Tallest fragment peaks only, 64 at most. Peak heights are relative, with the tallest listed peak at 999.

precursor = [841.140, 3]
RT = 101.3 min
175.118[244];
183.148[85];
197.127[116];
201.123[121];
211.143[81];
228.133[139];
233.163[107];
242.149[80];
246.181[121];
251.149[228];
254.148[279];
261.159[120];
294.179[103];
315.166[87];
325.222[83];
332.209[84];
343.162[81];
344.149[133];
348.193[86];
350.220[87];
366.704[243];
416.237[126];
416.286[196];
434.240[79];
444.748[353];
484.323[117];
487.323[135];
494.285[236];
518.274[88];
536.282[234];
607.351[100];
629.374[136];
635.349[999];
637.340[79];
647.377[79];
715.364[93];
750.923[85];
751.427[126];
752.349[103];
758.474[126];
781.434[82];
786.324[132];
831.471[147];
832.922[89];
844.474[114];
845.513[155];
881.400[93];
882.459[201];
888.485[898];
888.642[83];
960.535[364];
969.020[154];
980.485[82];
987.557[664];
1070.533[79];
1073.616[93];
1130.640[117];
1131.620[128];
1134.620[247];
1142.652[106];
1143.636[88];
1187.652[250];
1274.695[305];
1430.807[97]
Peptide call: HLVADVPVGVFLSGGIDSGTLAGLVK
Probability: 0.90
Modified residues: none
Chemical formula: C115H189N29O34
Source protein: asparagine synthase (glutamine-hydrolyzing) (NITMOv2_3492, A0A0K2GGA1)
Protein's organism: Nitrospira moscoviensis
Order not fixed by the main ion series: H1-L2, A4-D5, G19-L21, G23-L24, V25-K26
Ion assignments: 197.127 is internal VP, 201.123 is internal LS, 228.133 is internal GGI, 233.163 is internal FL-CO, 242.149 is internal LAG, 246.181 is y(2), 251.149 is b(2), 254.148 is internal PVG, 261.159 is internal FL, 315.166 is internal LSGG, 332.209 is b(3)-H2O, 343.162 is internal GGID, 348.193 is internal FLS, 350.220 is b(3), 366.704 is b(7)²⁺, 416.237 is b(8)²⁺, 416.286 is y(4), 444.748 is b(9)²⁺, 487.323 is y(5), 494.285 is b(10)²⁺, 518.274 is b(5)-H2O, 536.282 is b(5), 607.351 is a(6), 635.349 is b(6), 758.474 is y(8), 781.434 is b(16)²⁺, 831.471 is b(8), 845.513 is y(9), 882.459 is b(18)²⁺, 888.485 is b(9), 960.535 is y(10), 987.557 is b(10), 1073.616 is y(11), 1130.640 is y(12), 1134.620 is b(11), 1187.652 is y(13), 1274.695 is y(14)

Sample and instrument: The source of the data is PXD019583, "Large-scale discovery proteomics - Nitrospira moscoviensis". The material is from Nitrospira moscoviensis. Sample conditions: run type: fraction series; strain: M-1; genome: NZ_CP011801.1; material: cells; medium: NOB mineral salts medium with nitrite; setting: membrane bioreactor, steady state; extract: soluble protein fraction, high pH reversed-phase fractionated; fraction: high pH fraction 7. Protease: trypsin. Run on Q Exactive.